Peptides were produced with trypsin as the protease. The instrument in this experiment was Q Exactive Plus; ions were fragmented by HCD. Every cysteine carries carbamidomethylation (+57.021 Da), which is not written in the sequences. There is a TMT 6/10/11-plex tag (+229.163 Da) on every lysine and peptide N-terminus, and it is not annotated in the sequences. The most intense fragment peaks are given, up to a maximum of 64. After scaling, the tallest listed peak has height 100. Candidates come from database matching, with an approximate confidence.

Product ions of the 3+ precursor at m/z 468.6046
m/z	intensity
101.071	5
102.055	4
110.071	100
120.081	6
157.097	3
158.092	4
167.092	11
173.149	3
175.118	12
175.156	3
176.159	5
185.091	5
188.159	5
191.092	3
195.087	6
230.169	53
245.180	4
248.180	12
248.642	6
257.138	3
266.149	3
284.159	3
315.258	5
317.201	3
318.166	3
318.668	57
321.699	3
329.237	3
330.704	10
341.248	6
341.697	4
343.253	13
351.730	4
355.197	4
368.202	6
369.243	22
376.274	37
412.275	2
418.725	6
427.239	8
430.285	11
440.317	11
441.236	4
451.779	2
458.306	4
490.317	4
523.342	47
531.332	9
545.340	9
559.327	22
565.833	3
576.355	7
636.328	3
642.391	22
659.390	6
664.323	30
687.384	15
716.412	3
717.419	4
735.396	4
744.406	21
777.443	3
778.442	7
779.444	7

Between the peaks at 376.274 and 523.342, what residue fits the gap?
Spacing 147.068 -> phenylalanine (F), residue mass 147.068.

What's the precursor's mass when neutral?
Computed: 1402.792 Da. Method: (m/z − 1.00728) × 3.

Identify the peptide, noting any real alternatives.
LSEQGHFK (confidence 0.99)

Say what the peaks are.
mz,ion
101.071,imm Q
102.055,imm E
110.071,imm H
120.081,imm F
167.092,internal GH-CO
195.087,internal GH
230.169,whole tag
315.258,a1
330.704,y3++
343.253,b1
376.274,y1
412.275,b2-H2O
430.285,b2
441.236,b6++
523.342,y2
531.332,a3
559.327,b3
642.391,y3-H2O
659.390,a4
687.384,b4
716.412,a5
717.419,y4
744.406,b5

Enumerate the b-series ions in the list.
b1, b2, b3, b4, b5 and b6.

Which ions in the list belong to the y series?
y1, y2, y3 and y4.

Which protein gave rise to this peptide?
E3 ubiquitin-protein ligase RBBP6 (Rbbp6, P97868), residues 1435 to 1442.

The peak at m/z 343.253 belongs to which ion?
The peak at m/z 343.253 comes from b1, that is, the first residue (L), charge 1+.